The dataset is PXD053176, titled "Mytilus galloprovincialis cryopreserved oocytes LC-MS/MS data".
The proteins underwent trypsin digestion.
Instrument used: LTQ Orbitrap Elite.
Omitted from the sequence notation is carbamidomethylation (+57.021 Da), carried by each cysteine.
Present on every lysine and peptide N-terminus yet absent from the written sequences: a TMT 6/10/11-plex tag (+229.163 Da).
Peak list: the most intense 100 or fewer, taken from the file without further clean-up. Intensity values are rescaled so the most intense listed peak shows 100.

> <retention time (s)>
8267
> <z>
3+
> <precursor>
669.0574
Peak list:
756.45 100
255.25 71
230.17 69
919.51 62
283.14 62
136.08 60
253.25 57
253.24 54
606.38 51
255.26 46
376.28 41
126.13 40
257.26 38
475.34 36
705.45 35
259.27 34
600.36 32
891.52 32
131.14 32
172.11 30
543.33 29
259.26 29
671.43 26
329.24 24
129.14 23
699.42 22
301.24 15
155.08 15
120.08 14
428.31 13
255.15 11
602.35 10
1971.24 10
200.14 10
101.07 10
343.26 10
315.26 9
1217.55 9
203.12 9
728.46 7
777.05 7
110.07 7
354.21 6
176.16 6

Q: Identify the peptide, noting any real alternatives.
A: VVDGVGYPGQVVMVK
Certainty: near certain, 99%

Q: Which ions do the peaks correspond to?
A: b6+ at 756.45; cleaved tag at 230.17; b7+ at 919.51; int PGQ at 283.14; Imm-Y at 136.08; y3+ at 606.38; y1+ at 376.28; reporter ion at 126.13; y2+ at 475.34; y4+ at 705.45; b4+ at 600.36; a7+ at 891.52; reporter ion at 131.14; b3+ at 543.33; a5+ at 671.43; b1+ at 329.24; reporter ion at 129.14; b5+ at 699.42; a1+ at 301.24; int PG at 155.08; b2+ at 428.31; Imm-Q at 101.07; a6+ at 728.46

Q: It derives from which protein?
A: Large ribosomal subunit protein bL9m (MGAL_10B052984, A0A8B6GV18), residues 82 to 96.

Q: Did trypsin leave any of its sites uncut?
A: Missed cleavages: none.